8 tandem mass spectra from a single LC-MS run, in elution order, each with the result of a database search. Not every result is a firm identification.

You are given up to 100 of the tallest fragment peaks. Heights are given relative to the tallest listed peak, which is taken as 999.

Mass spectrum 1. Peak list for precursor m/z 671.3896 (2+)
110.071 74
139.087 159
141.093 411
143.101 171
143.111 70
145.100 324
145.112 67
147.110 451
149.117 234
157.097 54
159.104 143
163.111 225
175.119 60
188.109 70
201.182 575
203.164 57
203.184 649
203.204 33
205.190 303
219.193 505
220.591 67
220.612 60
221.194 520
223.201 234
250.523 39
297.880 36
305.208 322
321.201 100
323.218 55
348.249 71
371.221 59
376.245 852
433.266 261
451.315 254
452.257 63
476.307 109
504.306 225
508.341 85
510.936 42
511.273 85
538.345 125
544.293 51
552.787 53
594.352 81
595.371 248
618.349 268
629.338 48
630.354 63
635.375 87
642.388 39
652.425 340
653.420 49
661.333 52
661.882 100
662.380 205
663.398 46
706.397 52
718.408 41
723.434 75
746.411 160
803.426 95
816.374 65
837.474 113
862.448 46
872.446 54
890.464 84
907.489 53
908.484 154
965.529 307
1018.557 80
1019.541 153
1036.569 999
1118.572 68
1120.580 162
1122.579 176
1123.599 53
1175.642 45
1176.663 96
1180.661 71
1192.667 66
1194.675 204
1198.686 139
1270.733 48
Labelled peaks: 451.315 = y1 +K(itraq8) | 538.345 = y2 +S | 595.371 = y3 +G | 723.434 = y4 +Q | 837.474 = y5 +N | 965.529 = y7 +GA | 376.245 = b1 +(itraq8)-A | 433.266 = b2 +G | 504.306 = b3 +A | 618.349 = b4 +N | 746.411 = b5 +Q | 803.426 = b6 +G | 890.464 = b7 +S | 706.397 = y4-NH3 | 872.446 = b7-H2O | 348.249 = a1 | 476.307 = a3 | 718.408 = a5 | 661.882 = parent-H2O²⁺ | 662.380 = parent-NH3²⁺
Suggested sequence: (itraq8)-AGANQGSK(itraq8) isolated at M+1, probability 0.99
Mods: an iTRAQ 8-plex tag on the N-terminus and an iTRAQ 8-plex tag on K8; Calculated mass: 1339.7669 Da; Backbone bonds with an ion: 7 of 7

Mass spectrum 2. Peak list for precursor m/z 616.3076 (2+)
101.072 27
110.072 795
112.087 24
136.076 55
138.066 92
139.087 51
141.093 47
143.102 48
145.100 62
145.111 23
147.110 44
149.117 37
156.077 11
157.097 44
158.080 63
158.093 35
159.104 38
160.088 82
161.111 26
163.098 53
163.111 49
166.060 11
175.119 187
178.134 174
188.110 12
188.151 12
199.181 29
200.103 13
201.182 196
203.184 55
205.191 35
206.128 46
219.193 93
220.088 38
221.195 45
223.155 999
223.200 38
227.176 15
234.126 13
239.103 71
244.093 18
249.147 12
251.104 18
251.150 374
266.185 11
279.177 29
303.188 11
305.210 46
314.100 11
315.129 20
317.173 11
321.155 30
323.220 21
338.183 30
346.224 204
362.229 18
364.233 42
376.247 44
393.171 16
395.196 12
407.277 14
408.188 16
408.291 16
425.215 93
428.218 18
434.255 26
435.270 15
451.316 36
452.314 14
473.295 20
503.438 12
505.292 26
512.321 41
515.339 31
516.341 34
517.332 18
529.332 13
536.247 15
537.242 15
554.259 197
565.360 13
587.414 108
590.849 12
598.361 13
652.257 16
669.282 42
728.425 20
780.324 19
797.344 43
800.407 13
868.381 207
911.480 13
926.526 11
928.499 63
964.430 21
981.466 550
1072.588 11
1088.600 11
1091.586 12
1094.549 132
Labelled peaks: 175.119 = y1 +R | 338.183 = y2 +Y | 425.215 = y3 +S | 554.259 = y4 +E | 669.282 = y5 +D | 797.344 = y6 +Q | 868.381 = y7 +A | 981.466 = y8 +I | 1094.549 = y9 +I | 251.150 = b2 +HI | 364.233 = b3 +I | 435.270 = b4 +A | 158.093 = y1-NH3 | 321.155 = y2-NH3 | 408.188 = y3-NH3 | 536.247 = y4-H2O | 652.257 = y5-NH3 | 780.324 = y6-NH3 | 964.430 = y8-NH3 | 346.224 = b3-H2O | 395.196 = b7-H2O²⁺ | 223.155 = a2 | 407.277 = a4 | 199.181 = internal II-CO | 200.103 = internal AQ | 227.176 = internal II | 244.093 = internal QD | 251.104 = internal SY | 315.129 = internal AQD | 428.218 = internal IAQD | 101.072 = Imm-Q | 110.072 = Imm-H | 112.087 = Imm-R-NH3 | 136.076 = Imm-Y
Suggested sequence: HIIAQDESYR, probability 0.99
Mods: none; Calculated mass: 1230.5993 Da; Precursor error: +1.1 ppm; Backbone bonds with an ion: 9 of 9

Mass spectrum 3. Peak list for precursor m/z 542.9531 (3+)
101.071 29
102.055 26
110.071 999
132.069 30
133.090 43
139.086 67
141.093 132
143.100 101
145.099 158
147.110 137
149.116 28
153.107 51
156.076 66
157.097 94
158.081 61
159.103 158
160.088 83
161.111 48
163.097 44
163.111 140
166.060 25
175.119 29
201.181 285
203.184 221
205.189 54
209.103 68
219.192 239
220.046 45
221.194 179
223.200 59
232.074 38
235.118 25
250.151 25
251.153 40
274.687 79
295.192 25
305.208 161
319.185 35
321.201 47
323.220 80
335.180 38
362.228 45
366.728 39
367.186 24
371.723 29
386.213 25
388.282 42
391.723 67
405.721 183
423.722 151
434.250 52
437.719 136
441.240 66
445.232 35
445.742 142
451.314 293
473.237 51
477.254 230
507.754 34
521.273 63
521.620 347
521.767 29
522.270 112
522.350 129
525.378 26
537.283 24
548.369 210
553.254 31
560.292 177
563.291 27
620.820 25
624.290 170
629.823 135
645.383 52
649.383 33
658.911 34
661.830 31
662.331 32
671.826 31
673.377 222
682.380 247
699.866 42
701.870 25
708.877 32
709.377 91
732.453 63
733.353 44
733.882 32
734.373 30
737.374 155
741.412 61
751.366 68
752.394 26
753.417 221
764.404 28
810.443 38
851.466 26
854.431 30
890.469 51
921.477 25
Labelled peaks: 451.314 = y1 +K(itraq8) | 522.350 = y2 +A | 682.380 = y3 +C(cam) | 753.417 = y4 +A | 890.469 = y5 +H | 445.742 = y5²⁺ | 362.228 = b1 +(itraq8)-G | 477.254 = b2 +N(deam) | 624.290 = b3 +M(ox) | 737.374 = b4 +I | 437.719 = b5²⁺ +H | 473.237 = b6²⁺ +A | 553.254 = b7²⁺ +C(cam) | 560.292 = b3-CH4SO | 673.377 = b4-CH4SO | 709.377 = a4 | 521.620 = parent-CH4SO³⁺ | 110.071 = Imm-H | 305.208 = whole tag
Suggested sequence: (itraq8)-GN(deam)M(ox)IHAC(cam)AK(itraq8), probability 0.99
Mods: an iTRAQ 8-plex tag on the N-terminus, deamidation on N2, oxidation on M3, carbamidomethylation on C7 and an iTRAQ 8-plex tag on K9; Calculated mass: 1625.8479 Da; Precursor error: -6.4 ppm; Backbone bonds with an ion: 8 of 8

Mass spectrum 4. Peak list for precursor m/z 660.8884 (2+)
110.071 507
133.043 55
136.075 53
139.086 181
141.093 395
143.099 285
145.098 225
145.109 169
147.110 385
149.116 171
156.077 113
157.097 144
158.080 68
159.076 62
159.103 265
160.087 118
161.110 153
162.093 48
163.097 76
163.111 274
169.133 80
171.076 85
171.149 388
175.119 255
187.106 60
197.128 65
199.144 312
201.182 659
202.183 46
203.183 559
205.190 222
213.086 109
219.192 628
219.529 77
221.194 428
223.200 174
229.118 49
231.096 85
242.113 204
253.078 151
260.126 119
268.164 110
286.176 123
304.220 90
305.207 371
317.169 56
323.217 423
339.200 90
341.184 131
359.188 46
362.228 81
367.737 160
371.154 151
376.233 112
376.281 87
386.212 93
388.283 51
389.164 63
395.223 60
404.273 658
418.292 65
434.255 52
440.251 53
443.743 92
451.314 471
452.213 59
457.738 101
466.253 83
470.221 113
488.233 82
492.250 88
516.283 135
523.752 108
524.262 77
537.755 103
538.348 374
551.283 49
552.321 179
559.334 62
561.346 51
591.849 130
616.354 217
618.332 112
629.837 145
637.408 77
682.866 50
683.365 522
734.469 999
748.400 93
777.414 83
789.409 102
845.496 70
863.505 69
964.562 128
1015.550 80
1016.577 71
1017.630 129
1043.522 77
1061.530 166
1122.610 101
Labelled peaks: 451.314 = y1 +K(itraq8) | 538.348 = y2 +S | 637.408 = y3 +V | 734.469 = y4 +P | 863.505 = y5 +E | 964.562 = y6 +T | 1122.610 = y8 +SA | 199.144 = b2 +VV | 286.176 = b3 +S | 845.496 = y5-H2O | 268.164 = b3-H2O | 339.200 = b4-H2O | 440.251 = b5-H2O | 171.149 = a2
Suggested sequence: VVSATEPVSK(itraq8), probability 0.99
Mods: an iTRAQ 8-plex tag on K10; Calculated mass: 1319.7603 Da; Precursor error: +1.4 ppm; Backbone bonds with an ion: 8 of 9

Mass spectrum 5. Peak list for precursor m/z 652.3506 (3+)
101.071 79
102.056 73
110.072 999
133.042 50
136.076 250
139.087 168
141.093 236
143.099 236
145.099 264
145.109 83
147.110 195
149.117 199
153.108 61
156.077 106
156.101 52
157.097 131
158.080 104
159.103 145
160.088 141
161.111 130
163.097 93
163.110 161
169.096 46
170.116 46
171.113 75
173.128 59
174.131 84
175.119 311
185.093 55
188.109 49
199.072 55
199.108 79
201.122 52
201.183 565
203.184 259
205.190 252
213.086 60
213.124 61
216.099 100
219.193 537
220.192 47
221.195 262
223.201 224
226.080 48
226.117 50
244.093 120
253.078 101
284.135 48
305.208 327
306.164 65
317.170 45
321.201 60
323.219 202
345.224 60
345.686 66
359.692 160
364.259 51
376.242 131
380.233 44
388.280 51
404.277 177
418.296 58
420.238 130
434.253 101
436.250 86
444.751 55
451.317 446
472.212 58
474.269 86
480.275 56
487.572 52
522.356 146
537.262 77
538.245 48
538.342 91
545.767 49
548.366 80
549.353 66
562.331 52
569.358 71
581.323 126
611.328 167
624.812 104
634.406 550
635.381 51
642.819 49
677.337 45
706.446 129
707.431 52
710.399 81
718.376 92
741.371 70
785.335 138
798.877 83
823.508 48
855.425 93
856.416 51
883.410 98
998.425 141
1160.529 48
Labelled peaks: 451.317 = y1 +K(itraq8) | 538.342 = y2 +S | 706.446 = y4 +PA | 434.253 = b1 +(itraq8)-E | 581.323 = b2 +F | 718.376 = b3 +H | 359.692 = b3²⁺ | 444.751 = b5²⁺ +LG | 624.812 = b9²⁺ | 102.056 = Imm-E | 110.072 = Imm-H
Suggested sequence: (itraq8)-EFHLGSTGDPASK(itraq8) isolated at M+1, probability 0.55; else another sequence or form, probability 0.45

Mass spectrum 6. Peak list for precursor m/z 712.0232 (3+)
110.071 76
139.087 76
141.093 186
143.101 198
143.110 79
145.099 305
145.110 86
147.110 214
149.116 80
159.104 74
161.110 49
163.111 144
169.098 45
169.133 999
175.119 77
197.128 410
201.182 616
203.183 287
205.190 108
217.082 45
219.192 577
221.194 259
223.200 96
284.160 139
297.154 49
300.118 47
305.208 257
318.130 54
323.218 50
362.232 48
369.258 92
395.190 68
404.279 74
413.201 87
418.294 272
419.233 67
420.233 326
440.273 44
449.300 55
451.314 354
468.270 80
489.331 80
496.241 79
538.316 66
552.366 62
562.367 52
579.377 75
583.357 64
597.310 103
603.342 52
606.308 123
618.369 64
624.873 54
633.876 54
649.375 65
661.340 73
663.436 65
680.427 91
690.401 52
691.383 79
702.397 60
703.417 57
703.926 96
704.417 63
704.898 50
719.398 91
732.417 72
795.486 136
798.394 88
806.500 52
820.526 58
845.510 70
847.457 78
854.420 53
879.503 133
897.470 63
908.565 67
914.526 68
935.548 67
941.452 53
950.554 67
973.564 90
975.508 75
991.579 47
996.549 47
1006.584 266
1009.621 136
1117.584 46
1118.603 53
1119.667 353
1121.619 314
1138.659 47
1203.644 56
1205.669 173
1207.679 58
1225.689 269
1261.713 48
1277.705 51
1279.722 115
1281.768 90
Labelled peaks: no assignments
Suggested sequence: not identified

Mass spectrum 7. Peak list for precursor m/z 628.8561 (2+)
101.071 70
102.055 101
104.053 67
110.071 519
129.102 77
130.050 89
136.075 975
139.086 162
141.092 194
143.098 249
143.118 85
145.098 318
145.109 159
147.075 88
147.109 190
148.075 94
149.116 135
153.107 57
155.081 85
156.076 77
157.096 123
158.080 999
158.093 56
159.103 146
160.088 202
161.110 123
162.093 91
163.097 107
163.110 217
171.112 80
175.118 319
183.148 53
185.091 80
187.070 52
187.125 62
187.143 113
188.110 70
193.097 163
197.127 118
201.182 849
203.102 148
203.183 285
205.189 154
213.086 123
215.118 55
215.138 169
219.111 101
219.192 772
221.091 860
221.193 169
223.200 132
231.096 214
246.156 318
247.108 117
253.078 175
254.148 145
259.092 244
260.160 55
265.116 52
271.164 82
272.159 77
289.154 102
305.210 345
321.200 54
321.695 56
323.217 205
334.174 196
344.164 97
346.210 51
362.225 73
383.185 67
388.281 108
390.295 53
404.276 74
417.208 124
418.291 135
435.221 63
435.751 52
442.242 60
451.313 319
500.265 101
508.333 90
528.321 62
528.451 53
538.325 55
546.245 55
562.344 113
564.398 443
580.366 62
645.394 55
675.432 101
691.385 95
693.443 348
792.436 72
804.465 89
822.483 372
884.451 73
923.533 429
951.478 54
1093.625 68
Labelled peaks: 564.398 = y2 +K(itraq8)L | 693.443 = y3 +E | 822.483 = y4 +E | 923.533 = y5 +T | 1093.625 = y7 +GL | 221.091 = b2 +YG | 334.174 = b3 +L | 435.221 = b4 +T | 675.432 = y3-H2O | 804.465 = y4-H2O | 417.208 = b4-H2O | 193.097 = a2 | 254.148 = internal GLT-H2O | 272.159 = internal GLT | 691.385 = internal EEK(itraq8) | 792.436 = internal TEEK(itraq8) | 102.055 = Imm-E | 136.075 = Imm-Y | 305.210 = whole tag
Suggested sequence: YGLTEEK(itraq8)L, probability 0.99
Mods: an iTRAQ 8-plex tag on K7; Calculated mass: 1255.6967 Da; Precursor error: +0.8 ppm; Backbone bonds with an ion: 6 of 7

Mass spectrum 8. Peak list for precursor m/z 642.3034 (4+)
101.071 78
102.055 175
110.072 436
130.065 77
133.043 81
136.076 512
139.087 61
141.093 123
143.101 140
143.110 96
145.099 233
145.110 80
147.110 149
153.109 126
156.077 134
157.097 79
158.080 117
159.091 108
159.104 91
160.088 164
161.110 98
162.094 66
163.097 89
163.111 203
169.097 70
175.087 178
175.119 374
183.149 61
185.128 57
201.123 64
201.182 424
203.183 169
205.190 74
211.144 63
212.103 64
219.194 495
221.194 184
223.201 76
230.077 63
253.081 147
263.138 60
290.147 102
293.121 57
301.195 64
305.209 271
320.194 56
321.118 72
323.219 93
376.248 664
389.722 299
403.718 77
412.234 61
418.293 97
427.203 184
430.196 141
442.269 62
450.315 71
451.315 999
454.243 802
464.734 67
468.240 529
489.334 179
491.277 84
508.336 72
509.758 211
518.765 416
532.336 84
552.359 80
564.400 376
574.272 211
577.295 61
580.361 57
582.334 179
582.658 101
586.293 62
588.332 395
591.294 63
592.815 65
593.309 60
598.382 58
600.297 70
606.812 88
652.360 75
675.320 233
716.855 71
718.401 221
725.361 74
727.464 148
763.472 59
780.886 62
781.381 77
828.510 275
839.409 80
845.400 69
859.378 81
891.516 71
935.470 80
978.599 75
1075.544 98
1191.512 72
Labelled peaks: 175.119 = y1 +R | 290.147 = y2 +D | 427.203 = y3 +H | 574.272 = y4 +F | 675.320 = y5 +T | 1191.512 = y9 | 376.248 = b1 +(itraq8)-A | 489.334 = b2 +I | 718.401 = b4 +ND | 1075.544 = b7 +LED | 606.812 = b8²⁺ +H | 716.855 = b10²⁺ +YG | 780.886 = b11²⁺ +Q | 845.400 = b12²⁺ +E | 859.378 = y6-H2O | 430.196 = y6-H2O²⁺ | 101.071 = Imm-Q | 102.055 = Imm-E | 110.072 = Imm-H | 136.076 = Imm-Y | 159.091 = Imm-W | 781.381 = b11²⁺+i
Suggested sequence: (itraq8)-AINDLEDHYGQEW(ox)TFHDR, probability 0.90
Mods: an iTRAQ 8-plex tag on the N-terminus and oxidation on W13; Calculated mass: 2565.1827 Da; Precursor error: +0.7 ppm; Backbone bonds with an ion: 14 of 17

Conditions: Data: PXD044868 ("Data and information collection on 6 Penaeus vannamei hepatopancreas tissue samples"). Taxon: Penaeus vannamei. Sample conditions: material: hepatopancreas; treatment: white spot syndrome virus infection; time: 12 h post infection. The digesting enzyme was trypsin. Spectra from Q Exactive HF.